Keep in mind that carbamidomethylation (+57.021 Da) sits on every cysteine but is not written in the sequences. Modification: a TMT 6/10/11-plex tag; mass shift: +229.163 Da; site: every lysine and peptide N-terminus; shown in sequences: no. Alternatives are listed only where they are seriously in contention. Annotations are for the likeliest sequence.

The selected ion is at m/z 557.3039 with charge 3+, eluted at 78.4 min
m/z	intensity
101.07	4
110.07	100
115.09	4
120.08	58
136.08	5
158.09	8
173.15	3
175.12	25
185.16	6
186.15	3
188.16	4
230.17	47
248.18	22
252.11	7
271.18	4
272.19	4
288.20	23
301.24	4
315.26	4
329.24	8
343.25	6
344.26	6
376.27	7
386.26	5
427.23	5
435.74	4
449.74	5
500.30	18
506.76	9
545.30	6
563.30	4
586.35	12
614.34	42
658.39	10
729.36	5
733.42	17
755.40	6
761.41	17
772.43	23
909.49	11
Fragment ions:
| m/z | ion |
|---|---|
| 101.07 | imm(Q) |
| 110.07 | imm(H) |
| 120.08 | imm(F) |
| 158.09 | y(1)-NH3 |
| 175.12 | y(1) |
| 230.17 | tag ion |
| 252.11 | internal-HN |
| 271.18 | y(2)-NH3 |
| 288.20 | y(2) |
| 301.24 | a(1) |
| 329.24 | b(1) |
| 386.26 | b(2) |
| 449.74 | b(6)++ |
| 500.30 | b(3) |
| 506.76 | b(7)++ |
| 545.30 | y(4) |
| 563.30 | b(8)++ |
| 586.35 | a(4) |
| 614.34 | b(4) |
| 658.39 | y(5) |
| 733.42 | a(5) |
| 755.40 | y(6)-NH3 |
| 761.41 | b(5) |
| 772.43 | y(6) |
| 909.49 | y(7) |
Possible peptides:
#1 VGNNFHNLQEIR: almost certain
Formula: C70[13C]4H117N22[15N]O21
Bond coverage: 10 of 11
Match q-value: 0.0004
Protein: Anaphase-promoting complex subunit 10 (Anapc10, Q8K2H6)
Location: 98-109
Taxon: Mus musculus
Neutral mass: 1668.890 Da

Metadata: Taxon: Mus musculus. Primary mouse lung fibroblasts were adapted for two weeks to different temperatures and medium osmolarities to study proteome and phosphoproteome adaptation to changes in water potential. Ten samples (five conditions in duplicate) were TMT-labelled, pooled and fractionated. The sample: material: primary lung fibroblasts; tmt channels: control, hypoosmotic, hyperosmotic, low temperature, high temperature (duplicates) mixed in one run. The peptides come from proteins digested with trypsin. Measured on Q Exactive (HCD).